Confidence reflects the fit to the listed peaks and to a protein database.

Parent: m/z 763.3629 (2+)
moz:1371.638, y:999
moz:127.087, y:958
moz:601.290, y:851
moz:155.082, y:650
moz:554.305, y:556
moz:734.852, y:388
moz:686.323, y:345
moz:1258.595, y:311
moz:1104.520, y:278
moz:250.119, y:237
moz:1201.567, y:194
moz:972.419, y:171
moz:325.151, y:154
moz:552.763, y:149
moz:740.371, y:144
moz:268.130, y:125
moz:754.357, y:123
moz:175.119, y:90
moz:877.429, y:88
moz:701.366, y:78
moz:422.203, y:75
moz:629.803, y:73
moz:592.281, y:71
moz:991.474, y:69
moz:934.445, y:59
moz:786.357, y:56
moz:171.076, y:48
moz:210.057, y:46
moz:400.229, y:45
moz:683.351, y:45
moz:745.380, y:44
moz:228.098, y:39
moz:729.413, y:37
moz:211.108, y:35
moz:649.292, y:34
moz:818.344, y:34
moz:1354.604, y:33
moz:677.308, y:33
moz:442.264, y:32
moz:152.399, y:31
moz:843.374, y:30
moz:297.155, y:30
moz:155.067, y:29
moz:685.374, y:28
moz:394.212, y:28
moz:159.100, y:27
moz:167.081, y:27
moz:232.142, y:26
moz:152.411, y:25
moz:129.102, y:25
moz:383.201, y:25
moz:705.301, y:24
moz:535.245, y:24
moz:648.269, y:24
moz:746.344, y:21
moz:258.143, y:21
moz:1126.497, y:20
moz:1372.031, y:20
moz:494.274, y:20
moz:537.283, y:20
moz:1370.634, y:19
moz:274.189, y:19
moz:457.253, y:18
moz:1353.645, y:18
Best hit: GPP[+15.9949]GPP[+15.9949]GGHGEPGPAGR
How sure: good, 90%
PTMs: oxidation on P3 and oxidation on P6; Chemical formula: C64H96N22O22; Monoisotopic mass: 1524.7070 Da; Precursor mass error: +2.8 ppm; Explained intensity: 92%; Bond coverage: 15 of 16; From protein: Nematode cuticle collagen N-terminal domain-containing protein (col-20, P91249); Position in protein: 159-175; Precursor neutral mass: 1524.711 Da
Assignments:
a2: 127.087
b2: 155.082
int. P[+15.9949]G: 171.076
y1: 175.119
int. PP[+15.9949]: 211.108
int. P[+15.9949]GG: 228.098
y2: 232.142
b3-H2O: 250.119
b3: 268.130
a4: 297.155
b4: 325.151
y4-NH3: 383.201
a5: 394.212
y4: 400.229
b5: 422.203
y5: 457.253
b6: 535.245
y6-NH3: 537.283
y12(2+): 552.763
y6: 554.305
b7: 592.281
y13(2+): 601.290
y14(2+): 629.803
b8: 649.292
y7: 683.351
y15(2+): 686.323
y16(2+): 734.852
y8: 740.371
prec-H2O(2+): 754.357
b9: 786.357
b10: 843.374
y9: 877.429
y10: 934.445
b11: 972.419
y11: 991.474
y12: 1104.520
b13: 1126.497
y13: 1201.567
y14: 1258.595
y15-H2O: 1353.645
y15-NH3: 1354.604
y15: 1371.638

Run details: Species in the dataset: Caenorhabditis elegans and Homo sapiens. The proteins had been digested by trypsin. Instrument: Q Exactive HF, HCD.